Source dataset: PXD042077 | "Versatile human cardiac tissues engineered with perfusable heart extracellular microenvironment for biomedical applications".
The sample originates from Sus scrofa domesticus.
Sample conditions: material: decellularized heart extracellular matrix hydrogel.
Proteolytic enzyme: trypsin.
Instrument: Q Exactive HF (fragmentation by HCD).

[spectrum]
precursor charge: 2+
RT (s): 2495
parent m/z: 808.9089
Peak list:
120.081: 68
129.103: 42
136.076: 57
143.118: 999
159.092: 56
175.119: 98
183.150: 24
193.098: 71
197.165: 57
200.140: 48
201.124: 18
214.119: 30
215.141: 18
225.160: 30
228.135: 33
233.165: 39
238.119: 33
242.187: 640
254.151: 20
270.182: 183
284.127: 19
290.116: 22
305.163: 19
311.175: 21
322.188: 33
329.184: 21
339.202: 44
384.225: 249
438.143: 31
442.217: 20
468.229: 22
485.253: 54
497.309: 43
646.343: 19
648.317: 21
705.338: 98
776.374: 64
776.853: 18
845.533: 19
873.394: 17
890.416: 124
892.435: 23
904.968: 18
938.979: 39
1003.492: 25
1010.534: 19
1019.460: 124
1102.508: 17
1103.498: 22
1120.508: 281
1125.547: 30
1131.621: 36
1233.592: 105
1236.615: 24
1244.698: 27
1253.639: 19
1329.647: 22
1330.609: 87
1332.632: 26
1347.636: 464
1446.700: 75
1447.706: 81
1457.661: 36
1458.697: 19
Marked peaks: 175.119 (y1 +R); 322.188 (y2 +F); 485.253 (y3 +Y); 648.317 (y4 +Y); 705.338 (y5 +G); 776.374 (y6 +A); 890.416 (y7 +N); 1019.460 (y8 +E); 1120.508 (y9 +T); 1233.592 (y10 +L); 1347.636 (y11 +N); 1446.700 (y12 +V); 270.182 (b2 +(cam)-IV); 384.225 (b3 +N); 497.309 (b4 +L); 305.163 (y2-NH3); 468.229 (y3-NH3); 873.394 (y7-NH3); 1330.609 (y11-NH3); 143.118 (a1); 242.187 (a2); 200.140 (int NL-CO); 214.119 (int VN); 215.141 (int LT); 228.135 (int NL); 311.175 (int NLT-H2O); 329.184 (int NLT); 120.081 (imm F); 136.076 (imm Y); 1447.706 (y12 13C)
Candidate: (cam)-IVNLTENAGYYFR, probable, 85%
Modified residues: carbamidomethylation on the N-terminus | Theoretical neutral mass: 1615.7995 Da | Mass error: +2.3 ppm | Matched intensity: 81% | Backbone bonds with an ion: 12 of 12 | Neutral mass: 1615.803 Da | Order not fixed by the main ion series: none